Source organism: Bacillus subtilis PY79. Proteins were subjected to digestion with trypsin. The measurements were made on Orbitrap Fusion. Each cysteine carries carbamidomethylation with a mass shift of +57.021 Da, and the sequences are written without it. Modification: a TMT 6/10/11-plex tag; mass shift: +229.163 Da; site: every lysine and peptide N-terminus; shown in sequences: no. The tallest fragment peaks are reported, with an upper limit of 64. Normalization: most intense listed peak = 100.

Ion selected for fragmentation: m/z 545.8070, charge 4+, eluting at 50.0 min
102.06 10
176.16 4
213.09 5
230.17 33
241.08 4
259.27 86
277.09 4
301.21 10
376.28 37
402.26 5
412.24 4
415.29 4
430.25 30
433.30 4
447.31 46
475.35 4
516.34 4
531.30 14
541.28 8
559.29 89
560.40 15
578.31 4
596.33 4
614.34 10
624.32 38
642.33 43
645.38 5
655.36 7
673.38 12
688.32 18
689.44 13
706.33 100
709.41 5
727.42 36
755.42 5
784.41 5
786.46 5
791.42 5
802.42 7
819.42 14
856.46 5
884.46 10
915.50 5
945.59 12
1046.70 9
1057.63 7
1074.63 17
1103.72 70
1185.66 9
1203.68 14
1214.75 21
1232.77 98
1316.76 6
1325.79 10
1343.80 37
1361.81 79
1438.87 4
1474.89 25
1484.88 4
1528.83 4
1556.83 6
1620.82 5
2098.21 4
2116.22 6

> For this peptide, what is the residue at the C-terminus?
Residue: lysine (K).

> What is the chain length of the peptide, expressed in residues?
13 amino acid residues.

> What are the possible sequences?
AEEM(+15.99)IEEGKELAK [very strong, 99%]

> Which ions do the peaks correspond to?
y1 = 376.28 | y2 = 447.31 | y3 = 560.40 | y4 = 689.44 | y5 = 1046.70 | y6 = 1103.72 | y7 = 1232.77 | y8 = 1361.81 | y9 = 1474.89 | b1 = 301.21 | b2 = 430.25 | b3 = 559.29 | b4 = 706.33 | b5 = 819.42 | b10 = 1620.82 | y7-H2O = 1214.75 | y8-H2O = 1343.80 | b2-H2O = 412.24 | b3-H2O = 541.28 | b4-CH4SO = 642.33 | b4-H2O = 688.32 | b5-CH4SO = 755.42 | b6-CH4SO = 884.46 | b10-CH4SO = 1556.83 | a2 = 402.26 | a3 = 531.30 | a5 = 791.42 | internal EM(+15.99) = 277.09 | internal GK = 415.29 | internal EEGK = 673.38 | immonium E = 102.06 | intact tag = 230.17

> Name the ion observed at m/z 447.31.
Peak at m/z 447.31, assigned y2: the last 2 residues (AK), charge 1+.

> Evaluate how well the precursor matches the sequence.
Error in ppm: -1.2 (calculated m/z 545.8076).

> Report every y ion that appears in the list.
y1, y2, y3, y4, y5, y6, y7, y8 and y9.